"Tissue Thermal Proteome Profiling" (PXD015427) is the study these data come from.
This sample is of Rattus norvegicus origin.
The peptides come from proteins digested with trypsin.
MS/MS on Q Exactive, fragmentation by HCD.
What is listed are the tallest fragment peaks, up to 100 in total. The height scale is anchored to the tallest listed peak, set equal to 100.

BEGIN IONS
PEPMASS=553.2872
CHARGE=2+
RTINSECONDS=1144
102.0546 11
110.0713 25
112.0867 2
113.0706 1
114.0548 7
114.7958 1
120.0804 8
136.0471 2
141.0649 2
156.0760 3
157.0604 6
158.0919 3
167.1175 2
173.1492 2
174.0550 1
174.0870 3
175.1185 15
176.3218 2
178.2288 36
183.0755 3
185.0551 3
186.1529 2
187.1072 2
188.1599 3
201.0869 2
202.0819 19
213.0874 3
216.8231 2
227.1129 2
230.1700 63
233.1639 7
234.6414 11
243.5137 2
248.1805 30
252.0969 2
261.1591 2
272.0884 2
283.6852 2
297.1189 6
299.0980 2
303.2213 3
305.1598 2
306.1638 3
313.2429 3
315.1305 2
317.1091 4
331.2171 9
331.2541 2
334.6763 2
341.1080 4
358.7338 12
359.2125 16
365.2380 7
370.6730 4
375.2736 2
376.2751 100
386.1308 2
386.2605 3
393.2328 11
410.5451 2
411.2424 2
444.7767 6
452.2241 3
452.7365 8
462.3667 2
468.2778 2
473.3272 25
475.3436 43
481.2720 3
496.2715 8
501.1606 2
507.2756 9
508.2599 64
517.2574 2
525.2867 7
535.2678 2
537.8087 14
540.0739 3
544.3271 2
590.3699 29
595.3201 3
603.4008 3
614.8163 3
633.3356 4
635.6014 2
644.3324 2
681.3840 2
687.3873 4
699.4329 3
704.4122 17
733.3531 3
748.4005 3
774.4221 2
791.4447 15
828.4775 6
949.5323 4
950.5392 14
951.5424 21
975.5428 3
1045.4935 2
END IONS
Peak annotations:
114.0548	b(1)
183.0755	b(2)-H2O
201.0869	b(2)
230.1700	tag ion
297.1189	b(3)-H2O
299.0980	int SND-H2O
315.1305	b(3)
317.1091	int SND
376.2751	y(1)
475.3436	y(2)
590.3699	y(3)
687.3873	y(4)-NH3
704.4122	y(4)
774.4221	y(5)-NH3
791.4447	y(5)
Candidate sequences: {"[+42.0106]-ASNSNDVK[+229.1629]": 0.99}
Formula: C42[13C]4H77N12[15N]O18 | Calculated monoisotopic mass: 1104.5614 Da | Mass error: -1.4 ppm | Bond coverage: 7 of 7 | Taxon: Rattus norvegicus | Precursor neutral mass: 1104.560 Da